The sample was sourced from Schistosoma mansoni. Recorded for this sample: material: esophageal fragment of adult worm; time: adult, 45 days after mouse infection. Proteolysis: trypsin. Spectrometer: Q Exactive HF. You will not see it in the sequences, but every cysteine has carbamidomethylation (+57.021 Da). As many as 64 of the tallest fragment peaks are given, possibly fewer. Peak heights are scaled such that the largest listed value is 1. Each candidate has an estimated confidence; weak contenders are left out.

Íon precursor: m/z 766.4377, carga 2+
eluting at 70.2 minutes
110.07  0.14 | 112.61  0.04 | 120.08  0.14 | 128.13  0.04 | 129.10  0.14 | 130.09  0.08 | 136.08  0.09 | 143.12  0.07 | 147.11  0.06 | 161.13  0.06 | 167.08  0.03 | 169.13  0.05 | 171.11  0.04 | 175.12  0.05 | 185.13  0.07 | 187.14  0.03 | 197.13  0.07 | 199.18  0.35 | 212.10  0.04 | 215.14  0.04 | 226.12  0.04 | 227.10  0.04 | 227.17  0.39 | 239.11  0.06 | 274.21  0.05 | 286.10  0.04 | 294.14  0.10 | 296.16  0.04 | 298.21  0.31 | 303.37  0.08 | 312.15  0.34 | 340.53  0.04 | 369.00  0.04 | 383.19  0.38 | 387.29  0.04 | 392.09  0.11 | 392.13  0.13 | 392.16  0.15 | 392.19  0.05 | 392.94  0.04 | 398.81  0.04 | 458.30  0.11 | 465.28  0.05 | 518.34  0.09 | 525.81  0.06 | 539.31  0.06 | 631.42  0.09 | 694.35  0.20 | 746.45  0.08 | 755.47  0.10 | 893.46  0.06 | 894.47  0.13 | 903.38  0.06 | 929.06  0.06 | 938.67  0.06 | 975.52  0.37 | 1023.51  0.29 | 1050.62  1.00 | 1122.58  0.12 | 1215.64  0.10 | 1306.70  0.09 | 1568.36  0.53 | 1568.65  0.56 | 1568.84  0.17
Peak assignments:
129.10: y1-H2O
130.09: y1-NH3
147.11: y1
294.14: b3-H2O
296.16: int(PPT)
312.15: b3
383.19: b4
458.30: y4
525.81: y10(2+)
755.47: y7
1050.62: y10
Potential peptides:
- [Gln->pyro-Glu]-QSIAVPPTPLSPTLK | 90%
Calculated mass: 1530.8657 Da | Backbone bonds with an ion: 6 of 14 | Neutral mass: 1530.861 Da
Further peaks fit a co-eluting peptide: LIALVESLSGQQFK (2+, m/z 766.94): b2 227.17, b3 298.21, y6 694.35, y8 894.47, y9 1023.51, y10 1122.58, y12 1306.70